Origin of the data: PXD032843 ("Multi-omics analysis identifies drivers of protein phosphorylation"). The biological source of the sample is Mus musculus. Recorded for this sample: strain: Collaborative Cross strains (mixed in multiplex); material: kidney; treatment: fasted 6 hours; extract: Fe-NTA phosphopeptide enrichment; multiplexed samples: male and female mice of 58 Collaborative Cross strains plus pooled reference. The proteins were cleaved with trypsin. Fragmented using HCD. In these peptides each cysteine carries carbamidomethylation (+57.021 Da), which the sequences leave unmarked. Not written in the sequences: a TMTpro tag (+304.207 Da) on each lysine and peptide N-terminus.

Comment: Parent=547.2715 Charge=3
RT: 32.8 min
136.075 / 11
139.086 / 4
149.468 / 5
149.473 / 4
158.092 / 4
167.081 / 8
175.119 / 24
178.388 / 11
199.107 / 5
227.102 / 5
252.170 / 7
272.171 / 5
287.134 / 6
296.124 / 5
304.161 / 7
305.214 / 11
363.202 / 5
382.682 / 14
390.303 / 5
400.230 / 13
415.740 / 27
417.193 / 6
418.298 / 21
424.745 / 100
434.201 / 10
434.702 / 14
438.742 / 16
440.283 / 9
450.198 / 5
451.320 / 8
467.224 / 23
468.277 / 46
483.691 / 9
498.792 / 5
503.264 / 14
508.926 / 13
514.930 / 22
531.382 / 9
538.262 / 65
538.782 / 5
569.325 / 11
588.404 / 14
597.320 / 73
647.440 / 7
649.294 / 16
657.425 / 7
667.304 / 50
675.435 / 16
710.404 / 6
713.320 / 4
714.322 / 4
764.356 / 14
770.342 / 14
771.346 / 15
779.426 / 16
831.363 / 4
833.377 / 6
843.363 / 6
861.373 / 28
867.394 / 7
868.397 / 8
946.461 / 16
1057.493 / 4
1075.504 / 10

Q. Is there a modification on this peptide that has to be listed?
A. The answer is yes: phosphorylation on S7.

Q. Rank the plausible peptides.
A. LLGSPGS(+79.97)EDGAPR (prob. 0.95)

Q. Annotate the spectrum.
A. {"y1-NH3": 158.092, "y1": 175.119, "y2": 272.171, "cleaved tag": 305.214, "a1": 390.303, "y4": 400.230, "b1": 418.298, "y9-H3PO4²⁺": 434.201, "b2": 531.382, "b3": 588.404, "a4": 647.440, "b4-H2O": 657.425, "b4": 675.435, "y7-H3PO4": 713.320, "y8-H3PO4": 770.342, "y9-H3PO4": 867.394}

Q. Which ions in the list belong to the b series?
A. b1, b2, b3 and b4.

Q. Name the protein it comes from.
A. (3R)-3-hydroxyacyl-CoA dehydrogenase (Hsd17b8, P50171), residues 52 to 64.

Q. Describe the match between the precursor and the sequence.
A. By calculation the m/z is 547.2719, which means an error of -0.8 ppm.